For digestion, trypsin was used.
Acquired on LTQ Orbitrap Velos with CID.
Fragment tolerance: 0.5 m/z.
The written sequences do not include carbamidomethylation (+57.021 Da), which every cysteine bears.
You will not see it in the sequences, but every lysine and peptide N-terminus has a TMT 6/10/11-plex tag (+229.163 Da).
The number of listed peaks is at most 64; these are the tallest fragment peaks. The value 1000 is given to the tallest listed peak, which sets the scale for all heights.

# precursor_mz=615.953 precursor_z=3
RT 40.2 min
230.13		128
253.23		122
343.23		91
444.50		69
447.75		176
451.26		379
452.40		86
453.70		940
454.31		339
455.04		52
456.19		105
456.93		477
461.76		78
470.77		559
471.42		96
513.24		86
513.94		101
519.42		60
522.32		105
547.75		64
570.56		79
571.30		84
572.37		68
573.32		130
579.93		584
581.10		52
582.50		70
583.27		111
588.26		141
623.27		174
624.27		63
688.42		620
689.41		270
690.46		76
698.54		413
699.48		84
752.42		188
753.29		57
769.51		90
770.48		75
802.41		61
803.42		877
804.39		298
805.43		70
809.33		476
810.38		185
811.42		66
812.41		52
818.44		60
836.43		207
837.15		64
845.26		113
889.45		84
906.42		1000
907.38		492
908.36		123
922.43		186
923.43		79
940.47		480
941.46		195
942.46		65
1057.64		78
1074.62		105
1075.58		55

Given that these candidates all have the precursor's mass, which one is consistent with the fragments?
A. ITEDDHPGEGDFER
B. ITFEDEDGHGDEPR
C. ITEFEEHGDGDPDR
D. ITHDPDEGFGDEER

The peptide is ITEDDHPGEGDFER (A). Ion types: b and y; matched: 19 for A, 5 for B, 5 for C and 10 for D.

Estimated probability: 99%
Explained peaks:
* 906.42 = y8+
* 453.70 = y8++
* 803.42 = b5+
* 688.42 = b4+
* 579.93 = y10++
* 470.77 = b6++
* 907.38 = y8+ iso1
* 940.47 = b6+
* 809.33 = y7+
* 698.54 = b11++
* 451.26 = y3+
* 804.39 = b5+ iso1
* 689.41 = b4+ iso1
* 836.43 = b13++
* 941.46 = b6+ iso1
* 752.42 = y6+ or y13++
* 922.43 = b6-H2O+
* 810.38 = y7+ iso1
* 623.27 = y5+
* 573.32 = b3+
* 522.32 = y9++
* 343.23 = b1+
* 513.24 = y9-H2O++
* 452.40 = y3+ iso1
* 923.43 = b6-H2O+ iso1
* 547.75 = b8++
* 624.27 = y5+ iso1
* 519.42 = b7++